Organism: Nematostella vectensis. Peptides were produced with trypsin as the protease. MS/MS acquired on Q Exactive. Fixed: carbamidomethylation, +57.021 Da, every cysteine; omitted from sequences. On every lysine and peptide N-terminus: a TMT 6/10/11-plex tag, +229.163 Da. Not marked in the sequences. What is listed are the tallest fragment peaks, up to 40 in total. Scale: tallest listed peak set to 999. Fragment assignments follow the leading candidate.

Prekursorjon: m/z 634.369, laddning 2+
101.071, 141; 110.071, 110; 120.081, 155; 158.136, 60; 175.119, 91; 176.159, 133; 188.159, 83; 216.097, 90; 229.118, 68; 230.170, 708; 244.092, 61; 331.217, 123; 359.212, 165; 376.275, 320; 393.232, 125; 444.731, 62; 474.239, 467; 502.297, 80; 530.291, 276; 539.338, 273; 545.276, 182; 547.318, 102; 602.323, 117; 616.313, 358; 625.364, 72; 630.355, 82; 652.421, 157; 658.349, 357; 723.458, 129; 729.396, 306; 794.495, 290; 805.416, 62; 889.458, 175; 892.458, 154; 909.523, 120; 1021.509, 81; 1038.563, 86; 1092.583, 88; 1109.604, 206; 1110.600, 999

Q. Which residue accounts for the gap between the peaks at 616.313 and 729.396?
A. The two peaks differ by 113.083; this matches leucine or isoleucine (L/I), residue mass 113.084.

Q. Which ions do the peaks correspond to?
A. cleaved tag 230.170 | a1 331.217 | b1 359.212 | y1 376.275 | b2 474.239 | y2 539.338 | b3 545.276 | b4 616.313 | precursor-H2O++ 625.364 | y3 652.421 | y4 723.458 | b5 729.396 | y5 794.495 | b6 892.458 | y6 909.523

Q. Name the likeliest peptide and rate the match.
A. EDAALYK (prob. 99%)